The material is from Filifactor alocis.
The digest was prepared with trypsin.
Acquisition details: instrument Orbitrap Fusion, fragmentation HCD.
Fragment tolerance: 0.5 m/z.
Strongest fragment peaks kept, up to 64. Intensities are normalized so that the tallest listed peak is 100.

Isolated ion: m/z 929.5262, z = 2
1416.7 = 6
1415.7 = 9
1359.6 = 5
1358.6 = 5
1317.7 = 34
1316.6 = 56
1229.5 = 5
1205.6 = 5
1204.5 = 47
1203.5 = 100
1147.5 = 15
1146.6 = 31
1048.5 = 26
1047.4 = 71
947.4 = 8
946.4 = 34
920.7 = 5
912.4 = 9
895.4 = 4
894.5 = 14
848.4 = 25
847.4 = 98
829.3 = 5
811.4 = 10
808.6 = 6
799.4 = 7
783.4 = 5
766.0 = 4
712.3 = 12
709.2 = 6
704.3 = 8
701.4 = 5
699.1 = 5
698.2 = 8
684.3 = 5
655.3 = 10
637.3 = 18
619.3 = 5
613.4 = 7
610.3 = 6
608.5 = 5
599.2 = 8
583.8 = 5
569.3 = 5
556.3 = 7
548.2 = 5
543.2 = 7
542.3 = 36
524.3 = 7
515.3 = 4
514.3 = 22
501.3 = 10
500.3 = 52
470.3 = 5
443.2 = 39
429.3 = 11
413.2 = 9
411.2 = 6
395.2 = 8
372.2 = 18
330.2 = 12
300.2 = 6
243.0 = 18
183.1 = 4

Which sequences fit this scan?
LEEAVLGVTVPLHPGAQK
Chance of being right: 0.99

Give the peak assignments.
243.0 = b2, 372.2 = b3, 443.2 = b4, 500.3 = y5, 501.3 = y5 13C, 514.3 = a5, 542.3 = b5, 543.2 = b5 13C, 619.3 = y6-H2O, 637.3 = y6 or b6-H2O, 655.3 = b6, 684.3 = a7, 712.3 = b7, 783.4 = a8, 799.4 = y16-H2O++, 808.6 = y16++, 811.4 = b8, 829.3 = y8-H2O, 847.4 = y8, 848.4 = y8 13C, 894.5 = b9-H2O, 895.4 = b9-H2O 13C, 912.4 = b9, 920.7 = precursor-H2O++, 946.4 = y9, 947.4 = y9 13C, 1047.4 = y10, 1048.5 = y10 13C, 1146.6 = y11, 1147.5 = y11 13C, 1203.5 = y12, 1204.5 = y12 13C, 1316.6 = y13, 1317.7 = y13 13C, 1358.6 = b13, 1415.7 = y14, 1416.7 = y14 13C

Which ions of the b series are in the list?
b2, b3, b4, b5, b6, b7, b8, b9 and b13.

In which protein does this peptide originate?
TRAP transporter solute receptor, TAXI family (HMPREF0389_00704, D6GPT1), residues 312 to 329.

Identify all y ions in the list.
y5, y8, y9, y10, y11, y12, y13, y14 and y16.

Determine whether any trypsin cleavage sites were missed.
It has none.